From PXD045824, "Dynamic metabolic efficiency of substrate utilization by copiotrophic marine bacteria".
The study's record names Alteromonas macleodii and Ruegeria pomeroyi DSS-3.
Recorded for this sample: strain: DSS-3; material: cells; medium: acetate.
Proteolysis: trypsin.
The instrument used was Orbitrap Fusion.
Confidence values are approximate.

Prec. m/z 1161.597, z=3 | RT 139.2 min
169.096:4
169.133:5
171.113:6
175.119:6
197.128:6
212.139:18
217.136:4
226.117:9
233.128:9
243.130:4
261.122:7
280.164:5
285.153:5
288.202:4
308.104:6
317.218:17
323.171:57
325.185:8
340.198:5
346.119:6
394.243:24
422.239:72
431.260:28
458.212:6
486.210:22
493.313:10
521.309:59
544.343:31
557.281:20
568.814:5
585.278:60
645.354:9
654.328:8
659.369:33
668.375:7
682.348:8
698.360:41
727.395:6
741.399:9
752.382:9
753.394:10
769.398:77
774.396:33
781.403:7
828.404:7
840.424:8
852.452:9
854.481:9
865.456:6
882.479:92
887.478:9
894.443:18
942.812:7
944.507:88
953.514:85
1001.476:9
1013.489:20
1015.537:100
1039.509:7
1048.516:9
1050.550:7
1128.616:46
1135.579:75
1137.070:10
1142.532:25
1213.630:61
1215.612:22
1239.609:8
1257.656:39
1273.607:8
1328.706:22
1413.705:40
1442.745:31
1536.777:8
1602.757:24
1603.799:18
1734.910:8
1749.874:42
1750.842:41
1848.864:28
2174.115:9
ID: FNSHVLAIAPYPPQVVFC[Carbamidomethyl]NAEIAGLDDLNGLK - firm, 99%
PTMs: carbamidomethylation on C18
Molecular formula: C159H244N40O46S
Monoisotopic mass: 3481.7704 Da
Explained intensity: 73%
Backbone bonds with an ion: 20 of 31
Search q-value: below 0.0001
Source protein: TRAP transporter, periplasmic protein (SPO1112, Q5LUE2)
Residues: 132-163
Fragment assignments:
* 1015.54 = y10
* 882.48 = b8
* 944.51 = y9
* 953.51 = b9
* 769.40 = b7
* 1135.58 = y21^2
* 422.24 = int PPQV
* 1213.63 = b11
* 585.28 = b5
* 521.31 = int PPQVV
* 323.17 = int PPQ
* 1128.62 = y11
* 698.36 = b6
* 1257.66 = y12
* 774.40 = y7
* 659.37 = y6
* 544.34 = y5
* 1442.75 = y14
* 431.26 = y4
* 1602.76 = y15
* 1328.71 = y13
* 486.21 = b4
* 557.28 = a5
* 1603.80 = b30-17^2
* 317.22 = y3
* 226.12 = int PQ
* 233.13 = int PY-28
* 741.40 = a7
* 752.38 = b7-17
* 854.48 = a8
* 887.48 = y8
* 325.19 = int PQV
* 668.38 = int PPQVVF
* 261.12 = int PY
* 308.10 = int FC[Carbamidomethyl]
* 865.46 = b8-17
* 458.21 = a4
* 171.11 = int GL
* 346.12 = int C[Carbamidomethyl]NA
* 285.15 = int LNG
* 169.10 = int AP